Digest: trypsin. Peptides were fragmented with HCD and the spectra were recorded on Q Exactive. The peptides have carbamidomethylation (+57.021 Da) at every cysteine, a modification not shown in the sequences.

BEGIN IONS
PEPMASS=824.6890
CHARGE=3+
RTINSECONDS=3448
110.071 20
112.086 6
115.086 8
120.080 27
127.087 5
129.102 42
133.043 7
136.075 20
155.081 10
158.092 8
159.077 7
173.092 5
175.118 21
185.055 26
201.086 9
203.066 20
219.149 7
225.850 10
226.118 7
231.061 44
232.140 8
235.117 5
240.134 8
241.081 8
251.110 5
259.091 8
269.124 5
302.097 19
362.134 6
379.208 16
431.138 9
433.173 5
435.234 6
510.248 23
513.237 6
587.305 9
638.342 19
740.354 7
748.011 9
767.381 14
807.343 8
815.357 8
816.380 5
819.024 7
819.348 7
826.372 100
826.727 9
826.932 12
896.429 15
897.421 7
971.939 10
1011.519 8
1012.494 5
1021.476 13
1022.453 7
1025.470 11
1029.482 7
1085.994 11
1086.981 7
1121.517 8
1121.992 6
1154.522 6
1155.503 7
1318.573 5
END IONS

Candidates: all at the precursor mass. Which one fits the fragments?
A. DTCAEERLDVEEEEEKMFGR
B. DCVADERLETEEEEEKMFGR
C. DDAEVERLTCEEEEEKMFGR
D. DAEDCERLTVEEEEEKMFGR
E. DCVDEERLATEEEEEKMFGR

Candidate C.

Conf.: 0.99
Assignments: imm R-17 at 112.086, imm F at 120.080, imm C(cam) at 133.043, y1-17 at 158.092, AE-28 internal at 173.092, y1 at 175.118, AE internal at 201.086, a2 at 203.066, b2 at 231.061, y2 at 232.140, EE-18 internal at 241.081, EE internal at 259.091, b3 at 302.097, y3 at 379.208, b4 at 431.138, y4 at 510.248, y8^2 at 513.237, y5 at 638.342, y18^3 at 748.011, y6 at 767.381, b7 at 815.357, precursor-17^3 at 819.024, y7 at 896.429, y15^2 at 971.939, y16^2 at 1021.476, y8 at 1025.470, b9 at 1029.482, y17^2 at 1085.994, y18^2 at 1121.517, y9 at 1154.522, b11 at 1318.573